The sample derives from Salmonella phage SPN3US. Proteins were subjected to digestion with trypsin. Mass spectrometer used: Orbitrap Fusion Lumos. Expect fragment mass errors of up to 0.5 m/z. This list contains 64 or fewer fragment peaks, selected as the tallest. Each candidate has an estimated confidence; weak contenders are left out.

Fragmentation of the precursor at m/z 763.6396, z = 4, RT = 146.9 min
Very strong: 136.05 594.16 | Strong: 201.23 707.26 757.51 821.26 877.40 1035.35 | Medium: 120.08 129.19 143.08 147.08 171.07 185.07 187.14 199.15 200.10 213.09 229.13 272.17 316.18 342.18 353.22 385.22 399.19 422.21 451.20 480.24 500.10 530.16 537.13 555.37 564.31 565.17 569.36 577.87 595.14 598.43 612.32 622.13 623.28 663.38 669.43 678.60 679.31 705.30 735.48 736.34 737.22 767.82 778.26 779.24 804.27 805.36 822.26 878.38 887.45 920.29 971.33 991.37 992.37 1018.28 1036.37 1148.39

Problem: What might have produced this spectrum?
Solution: ISLIHVDVNYSDLYTGLIDVNLGDM[+15.9949]QK (confident)

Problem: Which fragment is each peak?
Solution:
  136.05 imm(Y)
  594.16 y5
  821.26 y7
  1035.35 y9
  707.26 y6
  877.40 b8
  991.37 b9
  920.29 y8
  595.14 y5 isotope
  878.38 b8 isotope
  822.26 y7 isotope
  564.31 b5
  577.87 b10++
  663.38 b6
  804.27 y7-NH3
  778.26 b7
  735.48 b13++
  537.13 y4
  147.08 y1
  1036.37 y9 isotope
  992.37 b9 isotope
  422.21 y3
  1148.39 y10
  399.19 a4

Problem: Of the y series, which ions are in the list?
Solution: y1, y3, y4, y5, y6, y7, y8, y9 and y10.

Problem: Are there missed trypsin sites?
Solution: No.

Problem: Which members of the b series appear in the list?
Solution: b5, b6, b7, b8, b9, b10 and b13.